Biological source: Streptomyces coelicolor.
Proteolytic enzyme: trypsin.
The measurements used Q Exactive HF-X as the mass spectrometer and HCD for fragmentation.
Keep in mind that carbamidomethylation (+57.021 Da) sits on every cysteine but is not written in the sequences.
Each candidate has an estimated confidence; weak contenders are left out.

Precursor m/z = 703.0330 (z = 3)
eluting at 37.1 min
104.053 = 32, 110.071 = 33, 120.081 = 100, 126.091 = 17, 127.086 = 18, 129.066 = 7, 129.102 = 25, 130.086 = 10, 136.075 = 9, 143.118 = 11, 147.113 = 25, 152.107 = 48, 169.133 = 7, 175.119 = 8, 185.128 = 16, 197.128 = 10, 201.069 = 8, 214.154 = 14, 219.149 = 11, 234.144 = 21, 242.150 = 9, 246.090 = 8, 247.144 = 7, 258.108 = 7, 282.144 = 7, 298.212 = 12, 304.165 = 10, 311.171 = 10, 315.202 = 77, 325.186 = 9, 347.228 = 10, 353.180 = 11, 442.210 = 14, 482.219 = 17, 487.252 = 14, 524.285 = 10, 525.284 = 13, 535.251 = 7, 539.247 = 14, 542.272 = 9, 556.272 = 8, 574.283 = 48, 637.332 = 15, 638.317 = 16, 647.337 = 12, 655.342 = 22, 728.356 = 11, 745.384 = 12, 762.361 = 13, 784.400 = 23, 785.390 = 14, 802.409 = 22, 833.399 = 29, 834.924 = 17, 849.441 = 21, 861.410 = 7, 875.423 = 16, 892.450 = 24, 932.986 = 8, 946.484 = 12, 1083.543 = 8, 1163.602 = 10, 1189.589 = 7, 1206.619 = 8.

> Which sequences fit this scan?
#1 QLGAEGVFVGSGIFK[+43.0058]SGDPAK: 90%

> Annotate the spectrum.
imm(F) (120.081), y3 (315.202), y6 (574.283), y1-H2O (129.102), y1 (147.113), y8 (892.450), b8-H2O (784.400), b7 (655.342), b8 (802.409), y8-NH3 (875.423), b7-NH3 (638.317), b7-H2O (637.332), a2 (214.154), b6-NH3 (539.247), y5 (487.252), b8-NH3 (785.390), y7 (745.384), b4-NH3 (353.180), y7-NH3 (728.356), int. VF-CO (219.149), y1-NH3 (130.086), int. GVF (304.165), b2 (242.150), b6 (556.272), y12 (1206.619), int. VF (247.144), int. GA (129.066), int. GAE (258.108), y12-NH3 (1189.589), b3-NH3 (282.144)

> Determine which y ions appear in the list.
y1, y3, y5, y6, y7, y8 and y12.

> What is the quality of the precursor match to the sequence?
Since the calculated m/z is 703.0321, the error works out to +1.2 ppm.